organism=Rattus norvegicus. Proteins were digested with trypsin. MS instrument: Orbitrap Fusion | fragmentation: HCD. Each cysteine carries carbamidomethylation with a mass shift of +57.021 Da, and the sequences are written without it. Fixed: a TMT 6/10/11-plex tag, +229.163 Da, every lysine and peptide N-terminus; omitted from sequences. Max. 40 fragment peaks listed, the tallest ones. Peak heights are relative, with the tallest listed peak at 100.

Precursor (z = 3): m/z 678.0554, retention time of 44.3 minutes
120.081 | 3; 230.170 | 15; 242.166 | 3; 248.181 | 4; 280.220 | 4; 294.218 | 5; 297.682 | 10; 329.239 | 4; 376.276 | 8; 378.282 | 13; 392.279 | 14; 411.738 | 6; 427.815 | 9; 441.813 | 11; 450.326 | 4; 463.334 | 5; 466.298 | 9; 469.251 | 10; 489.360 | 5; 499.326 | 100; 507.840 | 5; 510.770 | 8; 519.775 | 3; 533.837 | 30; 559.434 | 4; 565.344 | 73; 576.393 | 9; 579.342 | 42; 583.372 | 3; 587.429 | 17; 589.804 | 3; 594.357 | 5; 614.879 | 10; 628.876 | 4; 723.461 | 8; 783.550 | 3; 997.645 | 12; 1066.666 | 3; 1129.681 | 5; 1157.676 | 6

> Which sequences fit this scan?
VHQLDDTASIFSLK
Chance of being right: 99%

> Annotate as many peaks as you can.
120.081  imm. F
230.170  intact tag
297.682  b3^2+
329.239  b1
376.276  y1
411.738  b5^2+
466.298  b2
469.251  b6^2+
489.360  y2
510.770  b7-H2O^2+
519.775  b7^2+
576.393  y3
589.804  b9-H2O^2+
594.357  b3
723.461  y4

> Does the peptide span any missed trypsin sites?
Zero.

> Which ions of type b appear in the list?
b1, b2, b3, b5, b6 and b7.

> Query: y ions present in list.
y1, y2, y3 and y4.

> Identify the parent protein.
Cyclin-dependent kinase 18 (Cdk18, O35832), residues 409 to 422.